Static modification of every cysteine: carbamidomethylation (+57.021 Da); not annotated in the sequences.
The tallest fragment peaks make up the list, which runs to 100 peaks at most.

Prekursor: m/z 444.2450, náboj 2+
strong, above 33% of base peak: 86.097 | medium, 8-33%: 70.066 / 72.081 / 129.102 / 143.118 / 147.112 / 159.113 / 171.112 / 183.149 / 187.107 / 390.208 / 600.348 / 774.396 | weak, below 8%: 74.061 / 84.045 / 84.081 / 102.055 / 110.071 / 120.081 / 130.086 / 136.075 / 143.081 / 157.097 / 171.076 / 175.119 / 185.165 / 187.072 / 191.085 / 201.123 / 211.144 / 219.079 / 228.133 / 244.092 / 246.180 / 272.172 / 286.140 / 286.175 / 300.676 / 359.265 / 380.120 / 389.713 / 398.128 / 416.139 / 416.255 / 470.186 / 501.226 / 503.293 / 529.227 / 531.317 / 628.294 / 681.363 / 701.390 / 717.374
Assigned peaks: Imm-V 72.081 | Imm-E-H2O 84.045 | Imm-K-NH3 84.081 | Imm-L/I 86.097 | Imm-E 102.055 | y1-H2O 129.102 | y1-NH3 130.086 | a2 143.118 | y1 147.112 | b2 171.112 | internal GE 187.072 | b3 228.133 | internal GGE 244.092 | y2 246.180 | internal GDL 286.140 | y3 359.265 | a6 501.226 | b6 529.227 | y5 531.317 | y7 717.374 | y8 774.396
Proposed sequence: LGGEGDLVK (prob. 99%)
Neutral mass: 886.475 Da
Probable second peptide in the scan: SVVPIASGR [z=2] - y1 175.119 | b2 187.107 | b3 286.175 | y4 390.208 | y5 503.293 | y6 600.348

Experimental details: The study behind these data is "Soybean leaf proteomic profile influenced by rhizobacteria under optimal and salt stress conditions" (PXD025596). The sample was taken from Glycine max. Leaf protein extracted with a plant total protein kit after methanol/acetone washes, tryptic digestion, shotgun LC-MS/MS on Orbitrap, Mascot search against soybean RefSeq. Recorded for this sample: material: leaf; setting: growth chamber, vermiculite; time: 28 days after planting. The proteins had been digested by trypsin. Recorded on Q Exactive HF.